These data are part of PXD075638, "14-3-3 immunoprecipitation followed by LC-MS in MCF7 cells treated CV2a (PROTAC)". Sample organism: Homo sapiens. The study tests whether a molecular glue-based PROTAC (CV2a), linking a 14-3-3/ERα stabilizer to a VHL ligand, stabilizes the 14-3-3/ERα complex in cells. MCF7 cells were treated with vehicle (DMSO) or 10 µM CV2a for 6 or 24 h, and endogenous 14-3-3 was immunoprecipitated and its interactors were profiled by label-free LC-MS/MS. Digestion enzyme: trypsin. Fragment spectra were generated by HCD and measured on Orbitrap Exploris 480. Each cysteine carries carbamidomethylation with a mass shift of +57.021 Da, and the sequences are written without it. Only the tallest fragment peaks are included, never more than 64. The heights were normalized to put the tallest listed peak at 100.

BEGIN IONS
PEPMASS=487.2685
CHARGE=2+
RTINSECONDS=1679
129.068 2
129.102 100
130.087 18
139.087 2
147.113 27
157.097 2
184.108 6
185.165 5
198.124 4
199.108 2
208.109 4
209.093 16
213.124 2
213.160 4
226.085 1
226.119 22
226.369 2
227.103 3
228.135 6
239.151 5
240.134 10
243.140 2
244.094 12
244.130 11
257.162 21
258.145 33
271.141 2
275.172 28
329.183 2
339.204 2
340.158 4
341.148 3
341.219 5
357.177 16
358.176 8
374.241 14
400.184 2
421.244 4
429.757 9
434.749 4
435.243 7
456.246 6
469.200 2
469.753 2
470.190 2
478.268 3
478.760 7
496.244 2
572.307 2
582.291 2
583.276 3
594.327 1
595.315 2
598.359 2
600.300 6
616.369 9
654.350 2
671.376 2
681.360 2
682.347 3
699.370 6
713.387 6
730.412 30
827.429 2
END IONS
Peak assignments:
ion	m/z
y1	147.113
y2	275.172
y3	374.241
y5	616.369
y6	730.412
y7++	429.757
b2	244.130
b3	358.176
b5	600.300
b6	699.370
b7	827.429
y1-H2O	129.102
y1-NH3	130.087
y2-H2O	257.162
y2-NH3	258.145
y5-H2O	598.359
y6-NH3	713.387
y7-NH3++	421.244
b2-H2O	226.119
b2-NH3	227.103
b3-NH3	341.148
b4-NH3	470.190
b5-H2O	582.291
b5-NH3	583.276
b6-H2O	681.360
b6-NH3	682.347
a5	572.307
a6	671.376
p-H2O++	478.268
p-NH3++	478.760
internal LV-CO	185.165
internal LV	213.160
internal NE-H2O	226.085
internal VQ	228.135
internal NE	244.094
internal LVQ	341.219
internal NEL	357.177
internal NELV	456.246
Putative peptide: DKNELVQK
ID confidence: 0.99
PTMs: none; Elemental formula: C41H72N12O15; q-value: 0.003; Protein: 14-3-3 protein zeta/delta (YWHAZ, P63104); Position in protein: 2-9; Neutral mass: 972.522 Da; Residues the ladder does not order: E4-L5